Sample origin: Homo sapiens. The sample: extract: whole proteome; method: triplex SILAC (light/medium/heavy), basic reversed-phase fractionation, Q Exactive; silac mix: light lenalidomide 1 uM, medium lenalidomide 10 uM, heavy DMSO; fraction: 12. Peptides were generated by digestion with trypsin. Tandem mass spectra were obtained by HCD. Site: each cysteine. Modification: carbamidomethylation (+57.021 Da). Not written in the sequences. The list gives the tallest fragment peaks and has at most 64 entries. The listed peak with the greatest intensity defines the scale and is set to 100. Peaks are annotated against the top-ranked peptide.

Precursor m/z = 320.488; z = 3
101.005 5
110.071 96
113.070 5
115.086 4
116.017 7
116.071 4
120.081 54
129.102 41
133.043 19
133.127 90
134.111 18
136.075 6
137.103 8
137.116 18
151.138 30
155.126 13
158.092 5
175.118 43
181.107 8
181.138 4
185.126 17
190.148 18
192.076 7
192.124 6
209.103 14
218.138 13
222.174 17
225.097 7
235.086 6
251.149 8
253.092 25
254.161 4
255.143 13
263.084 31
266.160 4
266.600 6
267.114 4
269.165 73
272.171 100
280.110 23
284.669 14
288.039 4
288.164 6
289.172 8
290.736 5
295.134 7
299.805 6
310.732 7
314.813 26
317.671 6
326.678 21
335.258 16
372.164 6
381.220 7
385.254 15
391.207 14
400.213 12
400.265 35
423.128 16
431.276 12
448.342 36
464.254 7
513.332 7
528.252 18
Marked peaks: imm H at 110.071, imm F at 120.081, a1 at 133.043, y1-NH3 at 158.092, y1 at 175.118, y3-NH3 2+ at 192.124, DH-CO internal at 225.097, DH internal at 253.092, y2-H2O at 254.161, y2-NH3 at 255.143, HK internal at 266.160, y4 2+ at 269.165, y2 at 272.171, a2 at 280.110, precursor-NH3 3+ at 314.813, y5-H2O 2+ at 317.671, y5 2+ at 326.678, y6-H2O 2+ at 391.207, y6 2+ at 400.213, y3 at 400.265, b3 at 423.128, FDHK internal at 528.252
Candidate: CFDHKPR
Certainty: high, 99%
Modifications: only the fixed ones
Chemical formula: C41H62N14O11S
Theoretical neutral mass: 958.4443 Da
Share of listed intensity explained: 52%
Bonds covered: 6 of 6
Species: Homo sapiens
Order taken from the database: none